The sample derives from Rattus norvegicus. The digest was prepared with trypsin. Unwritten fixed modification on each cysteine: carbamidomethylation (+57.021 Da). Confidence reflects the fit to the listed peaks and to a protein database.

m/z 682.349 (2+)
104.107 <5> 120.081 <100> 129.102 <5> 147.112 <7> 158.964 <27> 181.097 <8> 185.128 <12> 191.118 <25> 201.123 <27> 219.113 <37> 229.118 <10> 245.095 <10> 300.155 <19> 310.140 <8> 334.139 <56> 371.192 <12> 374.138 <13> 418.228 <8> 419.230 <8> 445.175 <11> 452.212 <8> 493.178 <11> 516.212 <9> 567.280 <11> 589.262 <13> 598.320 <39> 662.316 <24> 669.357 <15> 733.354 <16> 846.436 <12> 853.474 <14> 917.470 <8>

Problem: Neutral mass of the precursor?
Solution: From (m/z − 1.00728) × 2 we get 1362.683 Da.

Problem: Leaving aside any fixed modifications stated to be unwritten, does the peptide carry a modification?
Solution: Yes. To be listed: oxidation on M9.

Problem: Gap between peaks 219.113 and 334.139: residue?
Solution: The spacing of 115.026 matches aspartate (D), whose residue mass is 115.027.

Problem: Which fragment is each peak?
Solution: 120.08 [Imm-F] | 129.10 [y1-H2O] | 147.11 [y1] | 185.13 [internal IA] | 191.12 [a2] | 201.12 [y2-NH3] | 219.11 [b2] | 229.12 [internal DI] | 245.10 [internal PM(+15.99)] | 300.16 [internal ADI] | 334.14 [b3] | 371.19 [internal ADIA] | 374.14 [internal PM(+15.99)E] | 418.23 [y4] | 445.18 [internal APM(+15.99)E] | 516.21 [internal PM(+15.99)EAA] | 598.32 [y6-CH4SO] | 662.32 [y6] | 669.36 [y7-CH4SO] | 733.35 [y7] | 846.44 [y8] | 853.47 [y9-CH4SO] | 917.47 [y9]

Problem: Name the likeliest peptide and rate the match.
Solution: FADIALAPM(+15.99)EAAK (confidence 0.99)

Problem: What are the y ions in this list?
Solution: y1, y4, y6, y7, y8 and y9.